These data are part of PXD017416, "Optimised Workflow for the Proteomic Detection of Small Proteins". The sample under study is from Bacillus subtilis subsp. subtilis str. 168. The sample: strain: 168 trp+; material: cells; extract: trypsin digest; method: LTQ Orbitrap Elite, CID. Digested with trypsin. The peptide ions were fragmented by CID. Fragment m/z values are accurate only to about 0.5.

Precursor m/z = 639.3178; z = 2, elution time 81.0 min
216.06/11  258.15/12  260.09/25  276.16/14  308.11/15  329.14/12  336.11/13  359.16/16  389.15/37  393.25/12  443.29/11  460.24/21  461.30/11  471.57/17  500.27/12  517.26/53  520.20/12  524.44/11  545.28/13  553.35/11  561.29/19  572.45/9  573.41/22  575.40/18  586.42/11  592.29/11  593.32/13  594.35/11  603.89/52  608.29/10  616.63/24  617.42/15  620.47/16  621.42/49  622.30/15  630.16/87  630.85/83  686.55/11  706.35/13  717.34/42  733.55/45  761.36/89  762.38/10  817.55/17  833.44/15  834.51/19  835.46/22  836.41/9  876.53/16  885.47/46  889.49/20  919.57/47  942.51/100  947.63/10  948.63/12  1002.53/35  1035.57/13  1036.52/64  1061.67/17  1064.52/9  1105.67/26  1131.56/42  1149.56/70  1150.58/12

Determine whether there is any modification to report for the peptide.
Yes, this peptide has carbamidomethylation on C3.

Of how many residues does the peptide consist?
The peptide is 9 residues long.

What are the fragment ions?
276.16 → y2 +EK
389.15 → y3 +L
761.36 → y5 +WW
876.53 → y6 +D
1036.52 → y7 +C[+57.0215]
1149.56 → y8 +L
517.26 → b4
889.49 → b6 +WW
1002.53 → b7 +L
1131.56 → b8 +E
258.15 → y2-H2O
500.27 → b4-NH3
575.40 → y4 or y8^2+
630.16 → p-H2O^2+
762.38 → y5 13C
1150.58 → y8 13C

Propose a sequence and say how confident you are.
KLC[+57.0215]DWWLEK, probability 90%

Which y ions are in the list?
y2, y3, y5, y6, y7 and y8.

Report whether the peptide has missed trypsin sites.
1 in total, after K1.

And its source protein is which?
SPbeta prophage-derived pesticidal crystal protein-like YokG (yokG, O32000), residues 79 to 87.

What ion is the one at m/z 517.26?
Ion: b4. m/z: 517.26. Corresponds to the first 4 residues (KLCD), charge 1+.